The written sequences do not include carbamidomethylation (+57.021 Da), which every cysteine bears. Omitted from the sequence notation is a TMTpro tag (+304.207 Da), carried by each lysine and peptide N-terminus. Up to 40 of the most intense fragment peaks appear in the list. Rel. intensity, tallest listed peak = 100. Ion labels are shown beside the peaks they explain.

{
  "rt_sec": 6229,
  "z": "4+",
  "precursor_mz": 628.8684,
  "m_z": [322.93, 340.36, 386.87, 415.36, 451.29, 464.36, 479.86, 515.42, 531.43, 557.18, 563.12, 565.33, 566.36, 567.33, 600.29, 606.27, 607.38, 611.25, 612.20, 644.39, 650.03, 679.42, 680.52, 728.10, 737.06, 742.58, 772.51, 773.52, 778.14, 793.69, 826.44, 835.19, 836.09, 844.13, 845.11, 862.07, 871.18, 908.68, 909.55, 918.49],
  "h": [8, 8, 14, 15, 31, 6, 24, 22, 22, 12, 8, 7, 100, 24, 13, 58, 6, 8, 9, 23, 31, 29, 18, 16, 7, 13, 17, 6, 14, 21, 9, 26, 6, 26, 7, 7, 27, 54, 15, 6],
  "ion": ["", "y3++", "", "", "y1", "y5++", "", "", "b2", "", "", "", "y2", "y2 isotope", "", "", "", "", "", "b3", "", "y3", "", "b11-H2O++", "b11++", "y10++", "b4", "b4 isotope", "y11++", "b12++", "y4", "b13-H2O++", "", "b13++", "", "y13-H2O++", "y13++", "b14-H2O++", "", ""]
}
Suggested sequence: LLLQGEADQSLLTFIDK
Reliability: near certain
Modified residues: only the fixed ones
Mass error: -0.0 ppm
Explained intensity: 63%
Bond coverage: 11 of 16
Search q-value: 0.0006
Source protein: DNA-dependent protein kinase catalytic subunit (PRKDC, P78527)
Protein positions: 3051-3067
Protein's organism: Homo sapiens
Residues the ladder does not order: L1-L2, G5-E6, D8-L11

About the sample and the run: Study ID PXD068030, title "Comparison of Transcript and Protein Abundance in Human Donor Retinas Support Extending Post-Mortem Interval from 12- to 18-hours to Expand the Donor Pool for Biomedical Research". Sample species: Homo sapiens. Experimental condition: material: retina (macular punch inferior to fovea); mixed in multiplex: post-mortem interval 12 h and 18 h, 7 donors; fraction: high pH fraction 31% acetonitrile. Enzyme: trypsin. Mass spectrometer Orbitrap Eclipse, fragmentation CID. Expect fragment mass errors of up to 0.5 m/z.